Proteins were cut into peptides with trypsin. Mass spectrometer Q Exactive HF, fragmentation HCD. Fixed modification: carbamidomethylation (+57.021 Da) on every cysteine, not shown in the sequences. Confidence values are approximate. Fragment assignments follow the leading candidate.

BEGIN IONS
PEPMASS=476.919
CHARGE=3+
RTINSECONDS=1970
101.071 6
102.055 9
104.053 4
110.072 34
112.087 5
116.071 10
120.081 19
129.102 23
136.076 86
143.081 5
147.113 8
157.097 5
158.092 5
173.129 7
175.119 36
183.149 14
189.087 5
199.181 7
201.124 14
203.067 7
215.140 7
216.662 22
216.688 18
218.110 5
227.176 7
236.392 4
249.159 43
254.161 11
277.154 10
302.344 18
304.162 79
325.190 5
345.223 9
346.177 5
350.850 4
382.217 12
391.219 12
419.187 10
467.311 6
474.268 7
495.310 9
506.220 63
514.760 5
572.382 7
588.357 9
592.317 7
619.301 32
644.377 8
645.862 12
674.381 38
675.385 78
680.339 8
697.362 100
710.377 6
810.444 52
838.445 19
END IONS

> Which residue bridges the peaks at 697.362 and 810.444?
A difference of 113.082 is observed; it matches leucine or isoleucine (L/I), residue mass 113.084.

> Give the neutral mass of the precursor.
Computed: 1427.735 Da. Method: (m/z − 1.00728) × 3.

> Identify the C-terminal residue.
Residue: arginine (R).

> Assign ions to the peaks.
  697.362 b6
  304.162 y2
  506.220 y4
  810.444 b7
  175.119 y1
  619.301 y5
  382.217 b3
  254.161 b2
  419.187 y3
  102.055 imm(E)
  680.339 b6-NH3
  101.071 imm(Q)
  112.087 imm(R-NH3)
  158.092 y1-NH3

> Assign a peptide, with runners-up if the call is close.
RPQISDLLSDER
Est. probability: 0.99

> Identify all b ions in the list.
b2, b3, b6 and b7.

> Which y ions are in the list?
y1, y2, y3, y4 and y5.

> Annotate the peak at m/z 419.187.
m/z 419.187 corresponds to y3, i.e. the last 3 residues (DER), charge 1+.